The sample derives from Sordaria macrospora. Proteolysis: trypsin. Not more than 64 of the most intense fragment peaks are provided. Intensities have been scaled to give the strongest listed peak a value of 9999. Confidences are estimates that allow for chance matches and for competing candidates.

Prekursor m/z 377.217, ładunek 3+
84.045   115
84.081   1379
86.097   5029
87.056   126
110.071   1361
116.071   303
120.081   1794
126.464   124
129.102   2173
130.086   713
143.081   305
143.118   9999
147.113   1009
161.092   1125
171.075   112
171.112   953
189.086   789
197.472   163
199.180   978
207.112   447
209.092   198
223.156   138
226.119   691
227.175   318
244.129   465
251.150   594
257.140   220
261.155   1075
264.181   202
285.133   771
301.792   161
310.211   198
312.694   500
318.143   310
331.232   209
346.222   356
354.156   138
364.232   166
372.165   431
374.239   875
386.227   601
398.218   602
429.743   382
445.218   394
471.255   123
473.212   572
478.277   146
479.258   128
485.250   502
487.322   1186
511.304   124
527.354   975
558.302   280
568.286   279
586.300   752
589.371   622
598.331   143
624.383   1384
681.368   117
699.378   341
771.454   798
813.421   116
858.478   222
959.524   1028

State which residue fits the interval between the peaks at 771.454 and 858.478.
The gap is 87.024, which matches serine (S), residue mass 87.032.

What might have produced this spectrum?
GITSFHLLNK
Assignment confidence: almost certain, 99%
Alternative assignments: none

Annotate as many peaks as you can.
84.081 [immonium K-NH3], 86.097 [immonium L/I], 87.056 [immonium N], 110.071 [immonium H], 120.081 [immonium F], 129.102 [y1-H2O], 130.086 [y1-NH3], 143.118 [a2], 147.113 [y1], 161.092 [internal TS-CO], 171.075 [internal TS-H2O], 171.112 [b2], 189.086 [internal TS], 199.180 [internal LL-CO], 223.156 [internal HL-CO], 227.175 [internal LL], 244.129 [y2-NH3], 251.150 [internal HL], 257.140 [internal FH-CO], 261.155 [y2], 285.133 [internal FH], 312.694 [y5++], 354.156 [internal SFH-H2O], 364.232 [internal HLL], 372.165 [internal SFH], 374.239 [y3], 386.227 [y6++], 398.218 [internal FHL], 429.743 [y7++], 473.212 [internal TSFH], 478.277 [internal HLLN], 485.250 [internal SFHL], 487.322 [y4], 511.304 [internal FHLL], 624.383 [y5], 771.454 [y6], 858.478 [y7], 959.524 [y8]

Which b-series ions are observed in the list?
b2.

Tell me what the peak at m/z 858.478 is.
Identity of m/z 858.478: y7 - the last 7 residues (SFHLLNK), charge 1+.

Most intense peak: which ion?
m/z 143.118 is identified as a2, representing the first 2 residues (GI), charge 1+, minus CO.